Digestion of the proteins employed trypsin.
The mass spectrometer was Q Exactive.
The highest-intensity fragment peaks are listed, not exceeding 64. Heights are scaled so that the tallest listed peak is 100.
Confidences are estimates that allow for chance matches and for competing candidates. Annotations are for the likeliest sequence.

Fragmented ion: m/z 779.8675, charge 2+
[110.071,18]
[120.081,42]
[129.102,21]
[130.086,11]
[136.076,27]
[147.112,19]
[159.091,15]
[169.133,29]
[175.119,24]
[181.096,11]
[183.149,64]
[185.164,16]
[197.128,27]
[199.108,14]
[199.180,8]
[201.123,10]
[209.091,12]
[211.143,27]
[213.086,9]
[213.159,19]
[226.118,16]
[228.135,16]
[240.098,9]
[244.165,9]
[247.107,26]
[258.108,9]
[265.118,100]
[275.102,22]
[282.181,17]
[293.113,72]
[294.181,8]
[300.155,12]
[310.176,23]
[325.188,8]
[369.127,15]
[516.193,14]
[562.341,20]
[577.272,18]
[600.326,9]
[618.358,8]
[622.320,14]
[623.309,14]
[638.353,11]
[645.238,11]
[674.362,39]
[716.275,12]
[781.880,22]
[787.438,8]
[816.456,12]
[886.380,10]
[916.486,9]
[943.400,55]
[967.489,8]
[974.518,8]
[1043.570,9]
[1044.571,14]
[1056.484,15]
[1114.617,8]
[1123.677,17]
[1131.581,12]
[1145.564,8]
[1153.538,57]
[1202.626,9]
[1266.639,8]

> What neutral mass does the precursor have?
1557.720 Da, obtained as 2 × (m/z − 1.00728).

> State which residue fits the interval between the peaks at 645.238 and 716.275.
That is a gap of 71.037, so it matches alanine (A) (residue mass 71.037).

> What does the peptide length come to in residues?
The peptide is 13 residues long.

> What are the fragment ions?
120.081 immonium F, 129.102 y1-H2O, 130.086 y1-NH3, 136.076 immonium Y, 147.112 y1, 183.149 internal-LP-CO, 211.143 internal-LP, 228.135 internal-IGG, 265.118 a2, 275.102 b2-H2O, 293.113 b2, 325.188 internal-PIGG, 369.127 y2, 516.193 y3, 577.272 y10^2+, 645.238 y4, 716.275 y5, 886.380 y7, 943.400 y8, 1056.484 y9, 1153.538 y10

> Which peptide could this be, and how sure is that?
1. EYLPIGGLAEFC(cys)K - fairly confident, 90%